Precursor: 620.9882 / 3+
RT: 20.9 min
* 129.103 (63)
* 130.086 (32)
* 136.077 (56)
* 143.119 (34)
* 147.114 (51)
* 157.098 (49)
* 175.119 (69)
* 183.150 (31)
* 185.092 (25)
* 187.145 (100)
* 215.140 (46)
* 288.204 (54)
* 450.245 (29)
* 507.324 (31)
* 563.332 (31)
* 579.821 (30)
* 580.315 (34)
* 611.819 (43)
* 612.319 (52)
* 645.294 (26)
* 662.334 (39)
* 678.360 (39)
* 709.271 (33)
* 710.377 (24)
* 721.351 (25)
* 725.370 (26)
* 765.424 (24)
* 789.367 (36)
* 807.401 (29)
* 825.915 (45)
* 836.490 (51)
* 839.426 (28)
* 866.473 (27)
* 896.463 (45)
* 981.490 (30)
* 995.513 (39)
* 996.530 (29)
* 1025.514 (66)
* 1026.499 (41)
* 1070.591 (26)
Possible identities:
  LPPK[Methyl]SEVSSDEDIQFR [outside chance]
  LPPKSE[Methyl]VSSDEDIQFR [outside chance]
  LPPKSEVSSD[Methyl]EDIQFR [outside chance]
Measured neutral mass: 1859.943 Da
Annotation for the leading candidate: {"175.119": "y1", "678.360": "y5", "183.150": "a2", "563.332": "y4", "450.245": "y3", "807.401": "y6"}

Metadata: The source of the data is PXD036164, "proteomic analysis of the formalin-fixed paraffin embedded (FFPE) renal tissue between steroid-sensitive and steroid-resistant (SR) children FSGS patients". Organism(s): Homo sapiens. Protein cleavage by trypsin. Instrument = Q Exactive HF; fragmentation = HCD.